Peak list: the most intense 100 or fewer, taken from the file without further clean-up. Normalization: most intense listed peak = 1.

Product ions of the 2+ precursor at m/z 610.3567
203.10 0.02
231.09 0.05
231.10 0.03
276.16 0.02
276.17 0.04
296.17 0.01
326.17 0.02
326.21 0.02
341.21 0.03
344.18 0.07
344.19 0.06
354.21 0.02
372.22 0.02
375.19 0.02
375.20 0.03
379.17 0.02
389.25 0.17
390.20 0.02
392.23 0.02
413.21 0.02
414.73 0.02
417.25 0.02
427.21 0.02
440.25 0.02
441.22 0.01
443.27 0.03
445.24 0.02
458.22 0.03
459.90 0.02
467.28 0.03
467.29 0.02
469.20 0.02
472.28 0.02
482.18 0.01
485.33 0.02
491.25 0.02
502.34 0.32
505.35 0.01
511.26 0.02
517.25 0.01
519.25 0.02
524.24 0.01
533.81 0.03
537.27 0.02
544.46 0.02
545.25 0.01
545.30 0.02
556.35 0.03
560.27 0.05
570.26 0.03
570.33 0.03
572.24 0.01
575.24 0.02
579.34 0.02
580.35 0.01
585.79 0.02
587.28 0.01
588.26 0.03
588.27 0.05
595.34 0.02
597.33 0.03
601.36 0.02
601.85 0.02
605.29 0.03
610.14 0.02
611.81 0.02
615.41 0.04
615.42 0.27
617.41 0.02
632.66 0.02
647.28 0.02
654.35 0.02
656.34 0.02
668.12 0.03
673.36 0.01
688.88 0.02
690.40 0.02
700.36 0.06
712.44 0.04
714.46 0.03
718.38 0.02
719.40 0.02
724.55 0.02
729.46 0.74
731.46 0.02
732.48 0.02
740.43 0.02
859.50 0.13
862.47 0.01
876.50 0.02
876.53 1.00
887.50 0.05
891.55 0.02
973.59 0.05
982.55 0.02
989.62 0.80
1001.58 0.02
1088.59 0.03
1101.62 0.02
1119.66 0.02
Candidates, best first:
1. TELFNLILTR, very strong
Mods: none
Formula: C56H94N14O16
Theoretical neutral mass: 1218.6972 Da
Intensity explained: 70%
Bonds covered: 7 of 9
Source protein: Tryptophan--tRNA ligase (trpS, A0A3M7TCQ5)
Order not shown by the fragments: T1-E2, T9-R10
Interpreted peaks:
ion	m/z
y2	276.17
y3	389.25
y4	502.34
y5	615.42
y6	729.46
y7	876.53
y8	989.62
b2	231.09
b3	344.18
b4	491.25
b5	605.29
b6	718.38
y3-NH3	372.22
y6-NH3	712.44
y7-NH3	859.50
y9-NH3	1101.62
b3-H2O	326.17
b5-H2O	587.28
b5-NH3	588.27
b6-H2O	700.36
a2	203.10
parent-H2O++	601.36
internal LFN	375.20

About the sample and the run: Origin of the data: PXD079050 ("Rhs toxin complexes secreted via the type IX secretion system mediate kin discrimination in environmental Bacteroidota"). Sample origin: Chryseobacterium nematophagum. Protein digestion was performed with trypsin. Which instrument? timsTOF HT.